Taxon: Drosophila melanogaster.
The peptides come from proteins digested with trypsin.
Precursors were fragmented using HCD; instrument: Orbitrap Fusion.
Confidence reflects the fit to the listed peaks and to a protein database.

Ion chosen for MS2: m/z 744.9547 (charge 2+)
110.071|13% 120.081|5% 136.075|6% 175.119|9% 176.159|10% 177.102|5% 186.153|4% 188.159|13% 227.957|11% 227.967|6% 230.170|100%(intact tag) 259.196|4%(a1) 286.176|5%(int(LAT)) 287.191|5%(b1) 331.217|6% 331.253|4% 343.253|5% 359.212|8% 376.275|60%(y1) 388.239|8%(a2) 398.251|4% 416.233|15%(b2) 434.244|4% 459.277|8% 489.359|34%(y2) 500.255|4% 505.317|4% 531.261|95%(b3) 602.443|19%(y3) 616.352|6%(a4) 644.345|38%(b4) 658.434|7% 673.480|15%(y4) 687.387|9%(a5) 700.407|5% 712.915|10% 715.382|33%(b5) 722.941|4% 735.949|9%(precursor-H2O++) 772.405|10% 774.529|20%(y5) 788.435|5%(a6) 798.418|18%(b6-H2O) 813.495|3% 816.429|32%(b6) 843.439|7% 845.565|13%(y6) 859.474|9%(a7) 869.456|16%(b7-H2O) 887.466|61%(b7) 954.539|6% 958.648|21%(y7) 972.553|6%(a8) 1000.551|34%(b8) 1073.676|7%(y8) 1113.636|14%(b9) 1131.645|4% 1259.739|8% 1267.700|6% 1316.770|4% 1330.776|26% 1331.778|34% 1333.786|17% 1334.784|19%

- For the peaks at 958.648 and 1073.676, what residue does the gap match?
  Gap: 115.028 | Match: aspartate (D) | Residue mass: 115.027

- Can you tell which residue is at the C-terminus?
  K, that is, lysine.

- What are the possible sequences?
  * [TMT6plex]-GEDLATAILK[TMT6plex] (confidence 99%)